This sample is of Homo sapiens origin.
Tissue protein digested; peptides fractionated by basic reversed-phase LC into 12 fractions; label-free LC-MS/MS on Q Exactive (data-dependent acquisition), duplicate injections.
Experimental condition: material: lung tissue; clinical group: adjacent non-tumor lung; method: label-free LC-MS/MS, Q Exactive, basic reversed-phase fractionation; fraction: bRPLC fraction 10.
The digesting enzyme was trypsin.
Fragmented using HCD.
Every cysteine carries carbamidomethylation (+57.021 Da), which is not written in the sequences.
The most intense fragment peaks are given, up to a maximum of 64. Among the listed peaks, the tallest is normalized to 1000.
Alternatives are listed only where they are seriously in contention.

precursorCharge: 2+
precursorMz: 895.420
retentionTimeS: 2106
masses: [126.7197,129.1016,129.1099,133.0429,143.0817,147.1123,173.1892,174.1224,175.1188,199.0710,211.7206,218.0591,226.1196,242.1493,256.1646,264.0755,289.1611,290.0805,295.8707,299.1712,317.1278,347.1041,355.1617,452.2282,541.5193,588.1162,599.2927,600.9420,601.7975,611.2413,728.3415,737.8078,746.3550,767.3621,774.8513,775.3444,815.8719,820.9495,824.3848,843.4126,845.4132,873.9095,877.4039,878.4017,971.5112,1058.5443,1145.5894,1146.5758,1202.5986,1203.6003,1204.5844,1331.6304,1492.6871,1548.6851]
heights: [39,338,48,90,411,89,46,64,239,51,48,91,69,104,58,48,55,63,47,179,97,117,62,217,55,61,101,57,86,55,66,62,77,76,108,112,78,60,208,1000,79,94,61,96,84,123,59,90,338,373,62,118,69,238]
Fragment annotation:
| m/z | ion |
|---|---|
| 175.1188 | y1 +R |
| 289.1611 | y2 +N |
| 452.2282 | y3 +Y |
| 599.2927 | y4 +F |
| 746.3550 | y5 +F |
| 843.4126 | y6 +P |
| 971.5112 | y7 +K |
| 1058.5443 | y8 +S |
| 1145.5894 | y9 +S |
| 1202.5986 | y10 +G |
| 601.7975 | y10++ |
| 1331.6304 | y11 +E |
| 1548.6851 | y13 +GC |
| 774.8513 | y13++ |
| 824.3848 | y14++ +V |
| 143.0817 | b1 +[Carbamyl]-V |
| 242.1493 | b2 +V |
| 299.1712 | b3 +G |
| 815.8719 | y14-NH3++ |
| 218.0591 | GC internal |
| 290.0805 | CE internal |
| 317.1278 | VGC internal |
| 347.1041 | GCE internal |
| 133.0429 | imm C(cam) |
| 1203.6003 | y10 iso1 |
Ranking:
- [Carbamyl]-VVGCEGSSKPFFYNR (almost certain, 99%)
Modifications: carbamylation on the N-terminus
Bonds covered: 14 of 14
Taxon: Homo sapiens
Observed mass: 1788.825 Da